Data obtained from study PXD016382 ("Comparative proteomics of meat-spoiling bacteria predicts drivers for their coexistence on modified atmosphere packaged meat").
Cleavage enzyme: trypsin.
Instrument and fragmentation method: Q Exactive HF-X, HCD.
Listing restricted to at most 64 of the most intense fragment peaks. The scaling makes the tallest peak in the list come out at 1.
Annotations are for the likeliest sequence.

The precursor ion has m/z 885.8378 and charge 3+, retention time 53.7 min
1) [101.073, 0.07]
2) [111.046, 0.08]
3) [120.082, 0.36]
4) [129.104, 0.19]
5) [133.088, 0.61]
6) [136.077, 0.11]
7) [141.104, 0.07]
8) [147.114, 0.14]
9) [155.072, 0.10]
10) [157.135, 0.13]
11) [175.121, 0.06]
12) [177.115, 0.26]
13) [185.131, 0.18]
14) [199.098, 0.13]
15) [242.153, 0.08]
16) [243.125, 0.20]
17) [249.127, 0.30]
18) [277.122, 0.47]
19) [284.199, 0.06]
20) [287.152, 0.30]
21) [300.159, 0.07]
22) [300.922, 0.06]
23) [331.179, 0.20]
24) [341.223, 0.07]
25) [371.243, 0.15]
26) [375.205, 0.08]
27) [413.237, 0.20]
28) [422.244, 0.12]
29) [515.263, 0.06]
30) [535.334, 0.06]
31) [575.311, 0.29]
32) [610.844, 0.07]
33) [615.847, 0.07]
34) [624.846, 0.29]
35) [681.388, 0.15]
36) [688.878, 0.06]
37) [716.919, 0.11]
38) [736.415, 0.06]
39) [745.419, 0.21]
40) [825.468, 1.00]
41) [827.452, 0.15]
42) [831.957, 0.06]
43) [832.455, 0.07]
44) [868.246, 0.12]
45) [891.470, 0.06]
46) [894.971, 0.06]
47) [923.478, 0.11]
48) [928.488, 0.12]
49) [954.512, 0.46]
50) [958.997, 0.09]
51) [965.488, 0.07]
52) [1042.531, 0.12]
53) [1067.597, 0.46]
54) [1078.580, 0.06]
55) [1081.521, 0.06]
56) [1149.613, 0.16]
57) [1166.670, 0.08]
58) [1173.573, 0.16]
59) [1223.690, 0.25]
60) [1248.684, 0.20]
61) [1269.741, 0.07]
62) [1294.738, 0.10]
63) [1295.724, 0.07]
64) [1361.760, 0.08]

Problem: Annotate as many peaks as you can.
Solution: 825.468 y(8), 1067.597 y(10), 954.512 y(9), 624.846 b(14)^2, 575.311 b(13)^2, 1223.690 y(12), 745.419 b(17)^2, 413.237 y(8)^2, 1248.684 b(14), 185.131 b(2), 1149.613 b(13), 681.388 b(15)^2, 371.243 y(3), 157.135 a(2), 1294.738 y(13), 242.153 int IGA, 1361.760 b(15), 1166.670 y(11), 101.073 Imm-Q, 341.223 b(4), 615.847 b(14)-18^2, 736.415 b(17)-18^2, 175.121 y(1), 1078.580 b(12), 284.199 b(3)

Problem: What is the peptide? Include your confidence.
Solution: AIVGTNSHIGAGAVLAGVIEPASAQPVR
Assignment confidence: almost certain

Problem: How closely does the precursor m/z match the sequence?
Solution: The theoretical m/z is 885.8241, which gives an error of +15.5 ppm.

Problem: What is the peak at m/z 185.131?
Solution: m/z: 185.131 | Ion: b(2) | Description: the first 2 residues (AI), charge 1+

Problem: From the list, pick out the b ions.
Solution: b2, b3, b4, b12, b13, b14, b15 and b17.

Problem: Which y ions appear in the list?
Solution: y1, y3, y8, y9, y10, y11, y12 and y13.